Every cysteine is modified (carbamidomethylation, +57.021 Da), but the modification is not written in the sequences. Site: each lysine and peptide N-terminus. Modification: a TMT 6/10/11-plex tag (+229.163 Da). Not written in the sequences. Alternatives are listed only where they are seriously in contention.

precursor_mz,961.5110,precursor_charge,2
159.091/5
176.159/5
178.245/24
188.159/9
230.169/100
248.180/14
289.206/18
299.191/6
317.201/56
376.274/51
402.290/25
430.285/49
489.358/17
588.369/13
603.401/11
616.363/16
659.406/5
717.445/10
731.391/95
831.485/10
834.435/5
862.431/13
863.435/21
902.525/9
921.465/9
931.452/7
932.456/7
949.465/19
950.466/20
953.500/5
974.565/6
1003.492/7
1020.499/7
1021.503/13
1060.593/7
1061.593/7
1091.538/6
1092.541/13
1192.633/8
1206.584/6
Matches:
  SLWN(deam)MSAANNNIK, 99%
Modified residues: deamidation on N4 | Precursor error: -3.1 ppm | Matched intensity: 81% | Bonds covered: 12 of 12 | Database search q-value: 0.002 | Protein match: Oligodendrocyte-myelin glycoprotein (Omg, Q63912) | Residues: 100-112 | Order taken from the database: none
Marked peaks:
y1 376.27
y2 489.36
y3 603.40
y4 717.45
y5 831.49
y6 902.53
y8 1060.59
b1 317.20
b2 430.29
b3 616.36
b4 731.39
b5 862.43
b6 949.47
b7 1020.50
b8 1091.54
b6-H2O 931.45
a1 289.21
a2 402.29
a3 588.37
a5 834.44
a6 921.47
W immonium 159.09
cleaved tag 230.17
b6-H2O M+1 932.46
b6 M+1 950.47
y8 M+1 1061.59

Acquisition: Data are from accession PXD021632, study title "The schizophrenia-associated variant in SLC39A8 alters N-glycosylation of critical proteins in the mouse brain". Sample: Mus musculus. Conditions of this sample: material: cerebral cortex; time: adult; extract: N-glycopeptides (HILIC and multi-lectin enrichment, PNGase F deglycosylated); fraction: 14. Protease: trypsin. Fragmentation: HCD; instrument: Orbitrap Fusion Lumos.